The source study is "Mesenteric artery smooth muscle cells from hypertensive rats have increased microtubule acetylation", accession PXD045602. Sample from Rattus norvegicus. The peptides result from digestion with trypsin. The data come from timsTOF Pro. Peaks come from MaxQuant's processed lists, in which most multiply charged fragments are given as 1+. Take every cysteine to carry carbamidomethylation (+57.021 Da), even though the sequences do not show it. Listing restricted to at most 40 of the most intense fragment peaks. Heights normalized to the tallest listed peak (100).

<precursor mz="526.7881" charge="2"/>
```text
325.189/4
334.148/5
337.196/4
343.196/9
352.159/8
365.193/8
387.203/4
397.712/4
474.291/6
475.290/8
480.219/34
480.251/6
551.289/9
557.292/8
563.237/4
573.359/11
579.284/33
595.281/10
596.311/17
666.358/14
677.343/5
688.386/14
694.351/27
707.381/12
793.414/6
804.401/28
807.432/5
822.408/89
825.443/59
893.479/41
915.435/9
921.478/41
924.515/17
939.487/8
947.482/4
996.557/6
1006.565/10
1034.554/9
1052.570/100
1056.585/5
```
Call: GAVHDVKDVL - 99%
Precursor error: -4.3 ppm
Matched intensity: 76%
Bonds covered: 8 of 9
Protein match: Dermcidin (DCD, P81605)
Residues: 97-106
Observed mass: 1051.562 Da
Order not fixed by the main ion series: G1-A2
Peak annotations: 337.20 a4, 343.20 internal DVK, 352.16 internal VHD, 365.19 b4, 474.29 y4, 480.22 b5, 551.29 a6, 573.36 y5, 579.28 b6, 688.39 y6, 707.38 b7, 804.40 b8-H2O, 807.43 y7-H2O, 822.41 b8, 825.44 y7, 893.48 a9, 921.48 b9, 924.52 y8, 1052.57 precursor